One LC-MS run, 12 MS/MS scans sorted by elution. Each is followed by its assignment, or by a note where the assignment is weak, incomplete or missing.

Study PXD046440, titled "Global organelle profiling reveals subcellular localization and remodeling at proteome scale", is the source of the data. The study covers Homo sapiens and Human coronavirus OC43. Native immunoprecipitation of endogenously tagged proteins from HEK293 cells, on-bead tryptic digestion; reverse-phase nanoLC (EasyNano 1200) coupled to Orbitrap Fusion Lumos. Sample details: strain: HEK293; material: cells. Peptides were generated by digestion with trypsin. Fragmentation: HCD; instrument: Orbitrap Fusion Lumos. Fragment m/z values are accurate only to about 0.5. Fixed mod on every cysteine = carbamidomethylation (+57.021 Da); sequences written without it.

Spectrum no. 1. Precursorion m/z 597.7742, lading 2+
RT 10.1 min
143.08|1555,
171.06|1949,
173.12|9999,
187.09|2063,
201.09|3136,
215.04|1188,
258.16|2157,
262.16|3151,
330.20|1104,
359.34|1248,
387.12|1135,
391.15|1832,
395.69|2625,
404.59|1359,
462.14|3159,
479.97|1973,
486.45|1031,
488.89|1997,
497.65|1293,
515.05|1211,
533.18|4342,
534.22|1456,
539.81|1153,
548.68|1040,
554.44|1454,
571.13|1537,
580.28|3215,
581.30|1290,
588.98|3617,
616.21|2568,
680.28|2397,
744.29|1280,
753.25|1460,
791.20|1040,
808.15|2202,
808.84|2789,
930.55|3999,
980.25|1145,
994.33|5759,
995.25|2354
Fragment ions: 173.12: a2; 201.09: b2; 258.16: b3; 262.16: y2; 387.12: b4; 391.15: y3; 404.59: y7^2; 462.14: y4; 497.65: y9^2; 533.18: y5; 534.22: y5 iso1; 554.44: y10^2; 588.98: precursor-18^2; 680.28: y6; 791.20: y7-17; 808.15: y7; 994.33: y9; 995.25: y9 iso1
Leading candidate: SLGEQM[Oxidation]AAESR
Certainty: 99%
Molecular formula: C46H79N15O20S
Taxon: Homo sapiens
Measured neutral mass: 1193.534 Da

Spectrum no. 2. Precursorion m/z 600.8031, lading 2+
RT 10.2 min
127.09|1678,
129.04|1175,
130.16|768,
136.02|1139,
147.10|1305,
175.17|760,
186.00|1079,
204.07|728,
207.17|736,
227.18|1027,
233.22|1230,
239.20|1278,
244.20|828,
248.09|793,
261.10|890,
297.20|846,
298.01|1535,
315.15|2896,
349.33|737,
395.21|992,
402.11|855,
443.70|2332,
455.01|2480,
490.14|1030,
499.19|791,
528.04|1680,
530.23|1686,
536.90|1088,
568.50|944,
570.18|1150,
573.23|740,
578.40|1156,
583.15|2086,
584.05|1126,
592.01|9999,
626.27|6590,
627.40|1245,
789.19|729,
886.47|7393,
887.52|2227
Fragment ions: 129.04: y1-18; 136.02: Imm-Y; 147.10: y1; 186.00: b2; 227.18: y2-17; 244.20: y2; 297.20: b3-18; 298.01: b3-17; 315.15: b3; 395.21: b4-17 or y6^2; 443.70: y7^2; 499.19: y8-18^2; 536.90: y9^2; 592.01: precursor-18^2; 626.27: y5; 627.40: y5 iso1; 886.47: y7; 887.52: y7 iso1
Leading candidate: QGEPYPERPK
Certainty: 99%
Molecular formula: C53H81N15O17
Taxon: Homo sapiens
Measured neutral mass: 1199.592 Da

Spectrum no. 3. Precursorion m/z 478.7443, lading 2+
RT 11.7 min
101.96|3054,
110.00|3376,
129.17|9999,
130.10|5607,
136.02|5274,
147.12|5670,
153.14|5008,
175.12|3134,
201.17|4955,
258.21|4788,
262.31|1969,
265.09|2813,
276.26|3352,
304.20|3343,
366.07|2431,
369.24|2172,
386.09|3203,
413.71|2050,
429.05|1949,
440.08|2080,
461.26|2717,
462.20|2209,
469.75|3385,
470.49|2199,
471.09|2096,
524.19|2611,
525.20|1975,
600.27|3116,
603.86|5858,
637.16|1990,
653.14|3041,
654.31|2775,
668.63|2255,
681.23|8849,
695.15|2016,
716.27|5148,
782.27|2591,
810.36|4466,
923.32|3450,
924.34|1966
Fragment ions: 129.17: y1-18; 147.12: y1; 276.26: y2 or a2; 304.20: b2; 469.75: precursor-18^2; 653.14: y5; 681.23: b5; 810.36: b6
Leading candidate: FRTFEEK
Certainty: 90%
Molecular formula: C44H65N11O13
Taxon: Homo sapiens
Measured neutral mass: 955.474 Da

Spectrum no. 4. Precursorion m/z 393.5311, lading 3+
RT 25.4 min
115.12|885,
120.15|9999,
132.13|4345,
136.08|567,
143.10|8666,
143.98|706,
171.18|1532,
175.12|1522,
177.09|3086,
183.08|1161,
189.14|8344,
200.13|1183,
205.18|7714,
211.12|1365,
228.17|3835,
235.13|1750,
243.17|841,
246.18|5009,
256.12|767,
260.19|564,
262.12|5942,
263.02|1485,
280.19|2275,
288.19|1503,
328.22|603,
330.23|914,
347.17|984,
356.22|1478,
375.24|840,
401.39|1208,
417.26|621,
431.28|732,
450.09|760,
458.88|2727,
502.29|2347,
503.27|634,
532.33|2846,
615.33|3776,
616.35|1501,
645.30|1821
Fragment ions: 120.15: Imm-F; 175.12: y1; 235.13: a2; 288.19: y2; 401.39: y6^2; 417.26: y3; 458.88: y7^2; 532.33: y8^2; 645.30: y5
Leading candidate: DFDREVEIR
Certainty: 99%
Molecular formula: C50H79N15O18
Taxon: Homo sapiens
Measured neutral mass: 1177.571 Da

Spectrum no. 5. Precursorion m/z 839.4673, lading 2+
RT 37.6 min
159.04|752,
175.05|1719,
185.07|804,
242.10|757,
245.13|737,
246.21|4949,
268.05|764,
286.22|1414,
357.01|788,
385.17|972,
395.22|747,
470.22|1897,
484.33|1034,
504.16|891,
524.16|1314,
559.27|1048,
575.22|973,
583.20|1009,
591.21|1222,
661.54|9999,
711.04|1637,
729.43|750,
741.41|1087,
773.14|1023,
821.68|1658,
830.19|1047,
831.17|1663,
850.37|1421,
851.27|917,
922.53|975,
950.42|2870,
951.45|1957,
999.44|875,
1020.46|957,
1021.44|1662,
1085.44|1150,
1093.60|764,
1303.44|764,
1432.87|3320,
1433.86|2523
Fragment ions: 175.05: y1; 242.10: b3; 246.21: y2; 470.22: b5; 484.33: y8^2; 583.20: b6; 661.54: y11^2; 741.41: y6; 830.19: precursor-18^2; 950.42: y8-17; 951.45: y8-17 iso1; 1093.60: b10; 1432.87: b13; 1433.86: b13 iso1
Leading candidate: AVADLLQPERPLEAR
Certainty: 99%
Molecular formula: C73H124N22O23
Taxon: Homo sapiens
Measured neutral mass: 1676.920 Da

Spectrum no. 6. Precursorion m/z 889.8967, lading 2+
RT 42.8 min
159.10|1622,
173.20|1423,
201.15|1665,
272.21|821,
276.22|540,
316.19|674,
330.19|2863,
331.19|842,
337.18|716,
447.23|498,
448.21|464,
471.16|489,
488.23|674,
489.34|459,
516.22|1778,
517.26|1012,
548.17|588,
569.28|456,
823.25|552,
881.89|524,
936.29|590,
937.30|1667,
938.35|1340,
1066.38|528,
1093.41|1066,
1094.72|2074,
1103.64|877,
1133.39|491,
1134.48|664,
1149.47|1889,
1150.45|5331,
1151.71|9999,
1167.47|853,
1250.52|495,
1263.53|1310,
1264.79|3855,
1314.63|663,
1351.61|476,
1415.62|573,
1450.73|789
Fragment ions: 159.10: Imm-W; 337.18: a4; 569.28: y4; 1149.47: y9-17
Leading candidate: GSGYTFTDYAM[Oxidation]HWVK
Certainty: 60%
Competing matches: something unlisted (40%)
Measured neutral mass: 1777.779 Da

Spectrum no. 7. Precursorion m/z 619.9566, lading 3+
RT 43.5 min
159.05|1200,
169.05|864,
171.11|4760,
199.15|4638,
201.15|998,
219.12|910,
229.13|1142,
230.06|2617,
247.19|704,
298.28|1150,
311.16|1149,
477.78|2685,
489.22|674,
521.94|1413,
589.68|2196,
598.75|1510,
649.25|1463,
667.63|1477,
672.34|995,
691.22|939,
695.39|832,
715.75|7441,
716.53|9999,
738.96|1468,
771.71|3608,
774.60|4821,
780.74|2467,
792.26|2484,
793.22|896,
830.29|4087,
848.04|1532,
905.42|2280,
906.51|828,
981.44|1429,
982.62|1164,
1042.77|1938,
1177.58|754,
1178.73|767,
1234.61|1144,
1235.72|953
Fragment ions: 159.05: Imm-W; 311.16: b2; 489.22: y3; 521.94: y8^2; 691.22: y5; 695.39: y11^2; 738.96: y12^2; 774.60: y13^2; 792.26: y6; 793.22: y6 iso1; 848.04: y14^2; 905.42: y7; 906.51: y7 iso1
Leading candidate: YM[Oxidation]ASSFLHLTSDQWR
Certainty: 99%
Molecular formula: C83H120N22O25S
Measured neutral mass: 1856.848 Da

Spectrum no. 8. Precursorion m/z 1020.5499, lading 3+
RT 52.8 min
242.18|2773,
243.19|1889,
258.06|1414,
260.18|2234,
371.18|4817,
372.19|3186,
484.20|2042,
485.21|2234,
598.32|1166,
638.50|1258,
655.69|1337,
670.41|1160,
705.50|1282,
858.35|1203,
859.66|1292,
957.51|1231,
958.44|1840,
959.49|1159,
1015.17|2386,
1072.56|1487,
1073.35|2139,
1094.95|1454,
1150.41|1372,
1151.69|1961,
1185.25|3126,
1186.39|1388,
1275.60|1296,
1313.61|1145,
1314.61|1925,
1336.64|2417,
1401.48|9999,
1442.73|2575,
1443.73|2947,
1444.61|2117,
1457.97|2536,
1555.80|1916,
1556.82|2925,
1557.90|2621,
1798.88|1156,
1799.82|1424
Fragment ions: 242.18: a2 or y2-18; 260.18: y2; 371.18: a3; 484.20: y4-18; 485.21: y4-17; 638.50: y10^2; 705.50: b13^2; 958.44: b8; 959.49: b8 iso1; 1094.95: y19^2; 1275.60: y10; 1336.64: b23^2; 1556.82: b14; 1557.90: b14 iso1
Leading candidate: LREPVLYSPPSAVFVEPNRNEYLELK
Certainty: 90%
Molecular formula: C141H219N35O41
Taxon: Homo sapiens
Measured neutral mass: 3058.628 Da

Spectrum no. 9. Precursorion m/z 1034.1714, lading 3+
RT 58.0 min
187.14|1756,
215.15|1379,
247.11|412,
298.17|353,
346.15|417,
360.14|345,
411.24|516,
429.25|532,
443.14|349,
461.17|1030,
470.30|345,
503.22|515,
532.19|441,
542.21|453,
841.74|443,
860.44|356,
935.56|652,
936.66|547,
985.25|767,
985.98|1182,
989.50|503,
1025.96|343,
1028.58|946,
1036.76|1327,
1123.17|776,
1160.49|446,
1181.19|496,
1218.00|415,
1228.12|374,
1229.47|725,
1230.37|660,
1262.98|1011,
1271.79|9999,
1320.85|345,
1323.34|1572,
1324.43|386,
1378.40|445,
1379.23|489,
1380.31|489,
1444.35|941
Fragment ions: 187.14: a2; 215.15: b2; 346.15: b3; 443.14: b4-18; 461.17: b4; 503.22: y4; 542.21: b5-18; 860.44: y7; 989.50: y8; 1036.76: y17^2; 1262.98: y22-17^2; 1320.85: y23^2; 1378.40: y24^2
Leading candidate: TLMDVPTVGDVRQDNLEIDEIEDENIK
Certainty: 90%
Molecular formula: C130H214N34O51S
Taxon: Homo sapiens
Measured neutral mass: 3099.492 Da

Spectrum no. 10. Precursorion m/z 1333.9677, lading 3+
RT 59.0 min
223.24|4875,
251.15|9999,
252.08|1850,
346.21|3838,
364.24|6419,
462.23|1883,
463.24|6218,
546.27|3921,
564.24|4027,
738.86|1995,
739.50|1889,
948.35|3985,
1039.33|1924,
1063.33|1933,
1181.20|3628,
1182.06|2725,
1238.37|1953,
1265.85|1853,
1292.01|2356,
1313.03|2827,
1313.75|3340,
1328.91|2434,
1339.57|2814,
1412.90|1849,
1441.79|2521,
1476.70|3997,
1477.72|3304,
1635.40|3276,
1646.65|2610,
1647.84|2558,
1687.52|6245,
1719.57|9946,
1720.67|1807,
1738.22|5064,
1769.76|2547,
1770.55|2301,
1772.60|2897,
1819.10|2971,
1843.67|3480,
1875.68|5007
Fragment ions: 223.24: a2; 251.15: b2; 346.21: b3-18; 364.24: b3; 462.23: y3; 463.24: b4; 546.27: b5-18; 564.24: b5; 739.50: y11^2; 1238.37: y21^2; 1769.76: b32^2 or y31^2; 1819.10: y32^2; 1875.68: y33^2
Leading candidate: HLIVTPSGCGEQNMIGM[Oxidation]TPTVIAVHYLDETEQWEK
Certainty: 75%
Competing matches: HLIVTPSGCGEQNM[Oxidation]IGMTPTVIAVHYLDETEQWEK (15%)
These differ only in where the modification sits.
Taxon: Homo sapiens
Measured neutral mass: 3998.881 Da

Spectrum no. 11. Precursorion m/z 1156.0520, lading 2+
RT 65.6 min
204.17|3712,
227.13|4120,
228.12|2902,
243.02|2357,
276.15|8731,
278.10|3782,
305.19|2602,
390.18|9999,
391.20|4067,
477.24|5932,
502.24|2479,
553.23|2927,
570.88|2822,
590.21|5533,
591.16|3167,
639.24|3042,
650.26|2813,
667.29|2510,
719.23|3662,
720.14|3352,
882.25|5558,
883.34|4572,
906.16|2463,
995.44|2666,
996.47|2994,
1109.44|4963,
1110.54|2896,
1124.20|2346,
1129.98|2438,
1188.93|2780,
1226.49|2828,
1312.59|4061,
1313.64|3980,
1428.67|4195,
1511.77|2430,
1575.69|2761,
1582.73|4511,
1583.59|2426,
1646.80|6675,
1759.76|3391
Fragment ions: 204.17: y2; 276.15: b2; 305.19: y3; 390.18: b3; 477.24: y5; 553.23: b4; 590.21: y6; 719.23: y7; 882.25: y8; 995.44: y9; 1312.59: y12; 1313.64: y12 iso1; 1575.69: b13-17
Leading candidate: FQNYLAM[Oxidation]DGFLLYELGDTGK
Certainty: 99%
Molecular formula: C106H155N23O33S
Taxon: Homo sapiens
Measured neutral mass: 2310.089 Da

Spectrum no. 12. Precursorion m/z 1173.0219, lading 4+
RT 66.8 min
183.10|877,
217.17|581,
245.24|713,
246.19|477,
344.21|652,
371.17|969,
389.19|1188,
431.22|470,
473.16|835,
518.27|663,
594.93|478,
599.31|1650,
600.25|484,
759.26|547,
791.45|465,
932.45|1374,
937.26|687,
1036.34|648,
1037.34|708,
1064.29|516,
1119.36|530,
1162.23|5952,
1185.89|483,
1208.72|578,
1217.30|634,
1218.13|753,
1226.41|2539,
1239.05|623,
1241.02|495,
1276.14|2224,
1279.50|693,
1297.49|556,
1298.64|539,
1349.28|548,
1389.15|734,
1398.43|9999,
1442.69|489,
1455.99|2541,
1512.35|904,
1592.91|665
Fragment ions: 344.21: b3-18; 431.22: y4; 518.27: y5; 791.45: y7; 932.45: y24^3; 937.26: b7; 1036.34: b8; 1119.36: b9-18; 1226.41: y21^2; 1279.50: b10-18; 1297.49: b10; 1298.64: b10 iso1; 1349.28: y23^2; 1442.69: y12
Leading candidate: LTM[Oxidation]MWEEVTCPICLDPFVEPVSIECGHSFCQECISQVGK
Certainty: 70%
Competing matches: LTMM[Oxidation]WEEVTCPICLDPFVEPVSIECGHSFCQECISQVGK (20%)
These differ only in where the modification sits.
Taxon: Homo sapiens
Measured neutral mass: 4688.058 Da